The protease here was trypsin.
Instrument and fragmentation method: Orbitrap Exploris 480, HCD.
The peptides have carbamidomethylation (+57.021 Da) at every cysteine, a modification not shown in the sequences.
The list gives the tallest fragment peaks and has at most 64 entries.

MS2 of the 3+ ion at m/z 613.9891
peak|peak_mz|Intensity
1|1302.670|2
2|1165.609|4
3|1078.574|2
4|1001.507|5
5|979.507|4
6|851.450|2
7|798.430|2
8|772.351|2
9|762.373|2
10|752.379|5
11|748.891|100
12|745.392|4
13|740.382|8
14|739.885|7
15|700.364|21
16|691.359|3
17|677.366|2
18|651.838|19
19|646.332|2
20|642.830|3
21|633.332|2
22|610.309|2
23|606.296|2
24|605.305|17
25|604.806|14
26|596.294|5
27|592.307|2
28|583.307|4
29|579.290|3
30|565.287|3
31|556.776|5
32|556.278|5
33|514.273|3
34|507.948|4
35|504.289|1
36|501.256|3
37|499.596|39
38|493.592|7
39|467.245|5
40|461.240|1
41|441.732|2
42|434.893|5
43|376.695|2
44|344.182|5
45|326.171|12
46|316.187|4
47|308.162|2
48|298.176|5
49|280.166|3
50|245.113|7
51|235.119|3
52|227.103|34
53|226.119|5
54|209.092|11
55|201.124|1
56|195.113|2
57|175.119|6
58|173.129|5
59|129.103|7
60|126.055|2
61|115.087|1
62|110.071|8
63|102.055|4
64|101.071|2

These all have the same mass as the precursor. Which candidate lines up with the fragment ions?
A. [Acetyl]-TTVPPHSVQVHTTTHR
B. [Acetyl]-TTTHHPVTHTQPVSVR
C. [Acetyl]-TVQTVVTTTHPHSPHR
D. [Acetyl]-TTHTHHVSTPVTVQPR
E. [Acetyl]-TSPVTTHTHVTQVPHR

A, sequence [Acetyl]-TTVPPHSVQVHTTTHR. Ion matches (b and y): 18 for A, 4 for B, 2 for C, 3 for D and 1 for E.

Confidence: 0.99
Assigned peaks: imm. Q (101.071), imm. H (110.071), int TV-CO (173.129), y1 (175.119), int PP (195.113), int TV (201.124), b2-H2O (227.103), int PH (235.119), b2 (245.113), int TVP-H2O (280.166), int TVP (298.176), y5++ (308.162), a3 (316.187), b3-H2O (326.171), b3 (344.182), y6++ (376.695), y13+++ (499.596), y4 (514.273), y10++ (583.307), b11-NH3++ (604.806), b11-NH3++ M+1 (605.305), y11-H2O++ (642.830), int PPHSVQ (646.332), y11++ (651.838), y12-H2O++ (691.359), y12++ (700.364), y13-H2O++ (739.885), y13-NH3++ (740.382), y13++ (748.891), y6 (752.379), b7 (762.373), y14++ (798.430), y7 (851.450), y8 (979.507), y9 (1078.574), y10 (1165.609), y11 (1302.670)